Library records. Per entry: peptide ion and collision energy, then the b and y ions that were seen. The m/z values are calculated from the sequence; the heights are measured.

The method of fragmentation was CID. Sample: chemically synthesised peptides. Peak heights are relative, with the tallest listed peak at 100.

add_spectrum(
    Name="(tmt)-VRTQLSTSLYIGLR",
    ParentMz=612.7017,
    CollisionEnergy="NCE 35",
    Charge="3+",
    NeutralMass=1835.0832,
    mzs=np.array([774.951, 689.898, 625.859, 746.440, 586.387, 551.825, 621.372, 831.493, 458.309, 821.488, 229.658, 734.456, 1009.568, 922.536, 508.309, 345.224, 676.383, 357.727, 414.269, 457.785, 485.340, 329.239, 561.830, 754.433, 1215.726, 175.119, 505.287, 714.446, 1102.642, 243.174, 293.697, 827.530, 1378.789, 288.203, 461.771, 1122.652, 1548.895, 1250.710, 1351.758]),
    intensities=np.array([100, 70, 66, 45, 43, 41, 39, 29, 25, 25, 22, 20, 17, 16, 14, 11, 11, 8, 8, 8, 8, 7, 7, 7, 7, 5, 5, 5, 5, 4, 4, 4, 4, 3, 3, 3, 3, 1, 1]),
    label=["b12^2+", "b10^2+", "y11^2+", "b11^2+", "b3", "b8^2+", "y5", "b13^2+", "y4", "y7", "y4^2+", "y6", "y9", "y8", "b7^2+", "y3", "y12^2+", "b4^2+", "b5^2+", "b6^2+", "b2", "b1", "y10^2+", "y13^2+", "b9", "y1", "y9^2+", "b4", "b8", "b2^2+", "b3^2+", "b5", "b10", "y2", "y8^2+", "y10", "b12", "y11", "y12"]
)

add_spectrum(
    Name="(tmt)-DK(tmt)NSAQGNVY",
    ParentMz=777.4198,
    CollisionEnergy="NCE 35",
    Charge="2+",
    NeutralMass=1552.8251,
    mzs=np.array([637.349, 686.883, 551.816, 580.273, 345.197, 1209.642, 974.567, 487.787, 1102.626, 452.214, 816.498, 903.530, 1159.647, 702.455, 738.342, 1273.690]),
    intensities=np.array([100, 97, 19, 16, 13, 11, 9, 5, 5, 4, 4, 3, 3, 2, 1, 1]),
    label=["b8^2+", "b9^2+", "b6^2+", "y5", "b1", "y9", "b5", "b5^2+", "b6", "y4", "b3", "b4", "b7", "b2", "y7", "b8"]
)

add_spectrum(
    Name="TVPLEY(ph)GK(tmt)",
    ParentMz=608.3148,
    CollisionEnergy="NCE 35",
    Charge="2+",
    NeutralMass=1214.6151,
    mzs=np.array([508.257, 433.297, 676.327, 1015.506]),
    intensities=np.array([100, 1, 1, 1]),
    label=["y6^2+", "y2", "y3", "y6"]
)

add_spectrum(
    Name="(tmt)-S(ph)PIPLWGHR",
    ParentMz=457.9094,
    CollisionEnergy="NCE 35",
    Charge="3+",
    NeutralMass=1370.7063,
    mzs=np.array([383.211, 607.305, 555.279, 765.415, 369.199, 397.169, 817.442, 185.103, 278.143, 488.280, 668.363, 439.753, 175.119, 312.178, 599.305]),
    intensities=np.array([100, 77, 28, 19, 14, 8, 8, 6, 6, 5, 4, 3, 2, 2, 2]),
    label=["y6^2+", "b3", "y4", "y6", "y3", "b1", "b5", "y3^2+", "y4^2+", "y8^2+", "y5", "y7^2+", "y1", "y2", "b8^2+"]
)

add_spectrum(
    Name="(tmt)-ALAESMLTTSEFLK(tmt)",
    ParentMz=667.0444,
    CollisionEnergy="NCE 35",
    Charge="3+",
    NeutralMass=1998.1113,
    mzs=np.array([376.276, 489.360, 636.428, 945.528, 765.471, 832.444, 852.503, 614.371, 1046.575, 477.279, 584.345, 701.403, 953.551, 1147.623, 527.803, 693.381, 414.291, 426.755, 485.328, 757.902, 793.421, 849.963, 1054.598]),
    intensities=np.array([100, 64, 57, 18, 15, 11, 10, 8, 7, 5, 5, 5, 5, 5, 2, 2, 1, 1, 1, 1, 1, 1, 1]),
    label=["y1", "y2", "y3", "b7", "y4", "b6", "y5", "b4", "b8", "y6^2+", "y8^2+", "b5", "y6", "b9", "y7^2+", "y10^2+", "b2", "y5^2+", "b3", "y11^2+", "y12^2+", "y13^2+", "y7"]
)

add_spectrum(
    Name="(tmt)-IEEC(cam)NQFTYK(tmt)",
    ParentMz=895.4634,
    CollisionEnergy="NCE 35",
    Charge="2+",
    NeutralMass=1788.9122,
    mzs=np.array([640.387, 787.455, 472.297, 376.276, 1003.472, 1189.587, 1447.672, 539.339, 601.339, 1318.630, 1150.540, 1029.557, 875.413, 1251.588, 343.254, 761.370, 1414.651, 915.514, 515.282]),
    intensities=np.array([100, 99, 91, 89, 89, 89, 88, 86, 77, 71, 70, 55, 54, 52, 44, 37, 35, 25, 1]),
    label=["y3", "y4", "b2", "y1", "b6", "y7", "y9", "y2", "b3", "y8", "b7", "y6", "b5", "b8", "b1", "b4", "b9", "y5", "y6^2+"]
)

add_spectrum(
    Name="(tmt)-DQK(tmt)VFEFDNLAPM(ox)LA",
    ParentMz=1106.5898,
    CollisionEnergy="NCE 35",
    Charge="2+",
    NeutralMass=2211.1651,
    mzs=np.array([883.480, 1765.953, 847.961, 1062.066, 447.227, 791.419, 1005.524, 1467.788, 734.398, 1694.915, 1076.651, 1205.693, 929.582, 932.006, 518.264, 1352.761, 1581.831, 345.197, 676.884, 745.391, 830.514, 1867.983, 860.418, 1007.487]),
    intensities=np.array([100, 67, 38, 29, 27, 24, 20, 19, 17, 13, 7, 6, 5, 5, 4, 4, 4, 2, 2, 2, 2, 2, 1, 1]),
    label=["b11^2+", "b11", "b10^2+", "b14^2+", "y4", "b9^2+", "b13^2+", "b8", "b8^2+", "b10", "b5", "b6", "b4", "b12^2+", "y5", "b7", "b9", "b1", "b7^2+", "y7", "b3", "y14", "y8", "y9"]
)

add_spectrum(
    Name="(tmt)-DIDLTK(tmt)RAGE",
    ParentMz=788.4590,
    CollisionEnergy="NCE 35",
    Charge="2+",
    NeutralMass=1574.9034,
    mzs=np.array([616.364, 573.308, 502.309, 1003.610, 714.932, 345.197, 650.903, 686.392, 890.526, 1231.721, 1118.637, 458.281, 559.822, 432.220, 445.766, 1144.698]),
    intensities=np.array([100, 55, 48, 47, 25, 15, 14, 11, 10, 8, 7, 4, 3, 1, 1, 1]),
    label=["y9^2+", "b3", "y7^2+", "y7", "b9^2+", "b1", "b7^2+", "b4", "y6", "y9", "y8", "b2", "y8^2+", "y4", "y6^2+", "b6"]
)

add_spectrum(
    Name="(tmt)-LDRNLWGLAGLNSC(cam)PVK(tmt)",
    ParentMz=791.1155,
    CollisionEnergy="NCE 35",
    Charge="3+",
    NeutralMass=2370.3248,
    mzs=np.array([572.397, 776.943, 900.475, 719.922, 663.380, 376.276, 820.460, 732.428, 819.460, 933.503, 634.869, 458.281, 765.919, 998.535, 542.809, 957.533, 523.797, 599.351, 1103.608, 1197.694, 1268.731, 1015.046, 514.298, 949.001, 1027.589, 366.717, 475.344, 614.382, 841.509, 1084.610, 1174.645, 1325.753, 343.254, 644.368, 728.425, 587.826, 822.461, 879.482, 1552.880, 1046.587, 1438.837, 286.702, 364.716, 467.255, 1639.912, 1287.729, 1344.751]),
    intensities=np.array([100, 82, 58, 48, 44, 38, 36, 30, 28, 27, 22, 16, 16, 15, 13, 13, 12, 12, 10, 10, 10, 9, 7, 7, 7, 6, 6, 6, 6, 6, 6, 6, 5, 5, 5, 4, 4, 4, 4, 3, 3, 2, 2, 2, 2, 1, 1]),
    label=["y3", "b12^2+", "b14^2+", "b11^2+", "b10^2+", "y1", "b13^2+", "y4", "y5", "y6", "b9^2+", "b2", "y12^2+", "b16^2+", "b7^2+", "y15^2+", "y7^2+", "b8^2+", "y8", "b8", "b9", "y16^2+", "b6^2+", "b15^2+", "b6", "y4^2+", "y2", "b3", "b5", "b7", "y9", "b10", "b1", "y10^2+", "b4", "y9^2+", "y13^2+", "y14^2+", "b12", "y7", "b11", "y3^2+", "b4^2+", "y6^2+", "b13", "y10", "y11"]
)

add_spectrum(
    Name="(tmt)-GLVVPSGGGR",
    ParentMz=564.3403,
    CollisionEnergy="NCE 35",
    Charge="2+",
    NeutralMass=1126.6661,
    mzs=np.array([598.413, 499.344, 530.268, 728.405, 400.276, 629.337, 287.192, 841.489, 953.562, 782.497, 896.540, 839.519, 175.119, 346.183, 433.215, 695.465]),
    intensities=np.array([100, 72, 55, 39, 38, 34, 18, 12, 11, 9, 6, 5, 3, 3, 3, 1]),
    label=["b4", "b3", "y6", "y8", "b2", "y7", "b1", "y9", "b9", "b6", "b8", "b7", "y1", "y4", "y5", "b5"]
)

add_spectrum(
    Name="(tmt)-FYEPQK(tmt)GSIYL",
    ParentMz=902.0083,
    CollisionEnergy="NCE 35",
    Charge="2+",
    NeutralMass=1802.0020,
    mzs=np.array([836.461, 754.929, 698.387, 1134.672, 669.345, 654.871, 626.361, 540.302, 377.239, 1426.778, 1263.715, 909.561, 713.893, 766.397, 894.456, 567.840, 1251.714]),
    intensities=np.array([100, 95, 63, 63, 60, 19, 17, 16, 15, 11, 9, 5, 2, 2, 2, 1, 1]),
    label=["b10^2+", "b9^2+", "b8^2+", "y8", "b3", "b7^2+", "b6^2+", "b2", "b1", "y10", "y9", "y6", "y10^2+", "b4", "b5", "y8^2+", "b6"]
)

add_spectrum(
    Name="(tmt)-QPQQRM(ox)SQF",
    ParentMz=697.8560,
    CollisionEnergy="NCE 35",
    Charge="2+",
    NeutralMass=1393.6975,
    mzs=np.array([358.229, 1037.483, 583.340, 615.317]),
    intensities=np.array([100, 100, 50, 50]),
    label=["b1", "y8", "b3", "b8^2+"]
)

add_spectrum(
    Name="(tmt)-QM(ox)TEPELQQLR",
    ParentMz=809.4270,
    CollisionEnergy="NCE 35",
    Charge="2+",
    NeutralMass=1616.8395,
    mzs=np.array([883.500, 735.354, 657.404, 961.450, 358.229, 1012.542, 1113.590, 1074.534, 1260.625, 1443.735, 1202.592, 505.264, 544.320, 606.312, 416.262, 1330.651, 442.253, 506.775, 786.447, 288.203, 329.206, 630.816]),
    intensities=np.array([100, 76, 47, 25, 24, 19, 19, 9, 8, 7, 6, 5, 4, 4, 3, 3, 2, 2, 2, 1, 1, 1]),
    label=["y7", "b4", "y5", "b6", "b1", "y8", "y9", "b7", "y10", "b10", "b8", "b2", "y4", "b3", "y3", "b9", "y7^2+", "y8^2+", "y6", "y2", "y5^2+", "y10^2+"]
)